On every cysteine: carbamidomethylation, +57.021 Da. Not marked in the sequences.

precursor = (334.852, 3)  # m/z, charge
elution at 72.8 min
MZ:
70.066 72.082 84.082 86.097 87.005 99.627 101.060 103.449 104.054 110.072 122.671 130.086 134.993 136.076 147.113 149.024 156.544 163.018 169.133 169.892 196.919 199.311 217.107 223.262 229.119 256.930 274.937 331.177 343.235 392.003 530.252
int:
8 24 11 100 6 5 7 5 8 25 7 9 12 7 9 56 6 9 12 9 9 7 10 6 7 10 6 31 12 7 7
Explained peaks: none made
Best hit: unassigned

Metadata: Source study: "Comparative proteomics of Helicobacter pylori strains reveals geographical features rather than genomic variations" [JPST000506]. Conditions of this sample: organism: Helicobacter pylori. Protease: trypsin.